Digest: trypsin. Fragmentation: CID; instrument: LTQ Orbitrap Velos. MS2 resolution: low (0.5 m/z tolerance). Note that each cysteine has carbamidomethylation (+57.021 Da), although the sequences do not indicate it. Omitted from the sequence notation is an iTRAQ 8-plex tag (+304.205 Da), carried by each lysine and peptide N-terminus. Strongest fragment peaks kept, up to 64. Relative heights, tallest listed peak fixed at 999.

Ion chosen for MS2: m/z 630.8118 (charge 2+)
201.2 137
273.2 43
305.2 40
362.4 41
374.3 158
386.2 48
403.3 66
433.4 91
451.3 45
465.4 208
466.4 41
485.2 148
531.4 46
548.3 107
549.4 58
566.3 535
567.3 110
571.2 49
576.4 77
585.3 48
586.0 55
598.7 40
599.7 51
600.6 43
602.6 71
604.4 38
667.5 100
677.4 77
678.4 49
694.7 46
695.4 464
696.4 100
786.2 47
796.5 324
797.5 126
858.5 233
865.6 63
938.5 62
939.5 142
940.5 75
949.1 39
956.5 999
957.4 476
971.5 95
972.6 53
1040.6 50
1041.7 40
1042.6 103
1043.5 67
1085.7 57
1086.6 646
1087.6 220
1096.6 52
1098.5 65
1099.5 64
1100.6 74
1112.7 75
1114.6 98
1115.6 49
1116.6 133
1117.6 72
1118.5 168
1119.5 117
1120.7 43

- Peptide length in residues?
  The peptide is 7 residues long.

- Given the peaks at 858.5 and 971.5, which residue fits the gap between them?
  The spacing of 113.0 matches leucine or isoleucine (L/I), whose residue mass is 113.1.

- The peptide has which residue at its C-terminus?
  That is arginine (R).

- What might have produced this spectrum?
  CTEYLDR (0.99)

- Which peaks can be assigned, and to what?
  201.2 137 unassigned
273.2 43 y2-NH3
305.2 40 unassigned
362.4 41 unassigned
374.3 158 unassigned
386.2 48 y3-NH3
403.3 66 y3
433.4 91 unassigned
451.3 45 unassigned
465.4 208 b1
466.4 41 b1 iso1
485.2 148 unassigned
531.4 46 unassigned
548.3 107 b2-H2O or y4-H2O
549.4 58 unassigned
566.3 535 y4 or b2
567.3 110 unassigned
571.2 49 unassigned
576.4 77 unassigned
585.3 48 unassigned
586.0 55 unassigned
598.7 40 unassigned
599.7 51 unassigned
600.6 43 unassigned
602.6 71 unassigned
604.4 38 unassigned
667.5 100 a3
677.4 77 unassigned
678.4 49 unassigned
694.7 46 unassigned
695.4 464 y5 or b3
696.4 100 unassigned
786.2 47 unassigned
796.5 324 y6
797.5 126 y6 iso1
858.5 233 b4
865.6 63 unassigned
938.5 62 unassigned
939.5 142 unassigned
940.5 75 unassigned
949.1 39 unassigned
956.5 999 unassigned
957.4 476 unassigned
971.5 95 b5
972.6 53 b5 iso1
1040.6 50 unassigned
1041.7 40 unassigned
1042.6 103 unassigned
1043.5 67 unassigned
1085.7 57 unassigned
1086.6 646 b6
1087.6 220 b6 iso1
1096.6 52 unassigned
1098.5 65 unassigned
1099.5 64 unassigned
1100.6 74 unassigned
1112.7 75 unassigned
1114.6 98 unassigned
1115.6 49 unassigned
1116.6 133 unassigned
1117.6 72 unassigned
1118.5 168 unassigned
1119.5 117 unassigned
1120.7 43 unassigned

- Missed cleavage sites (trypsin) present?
  It has none.

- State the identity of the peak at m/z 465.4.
  Identity of m/z 465.4: b1 - the first residue (C), charge 1+.

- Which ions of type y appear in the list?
  y3 and y6.

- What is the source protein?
  Vacuolar protein sorting 4 homolog B (Vps4b, A0ABK0L781, Rattus norvegicus), residues 79 to 85.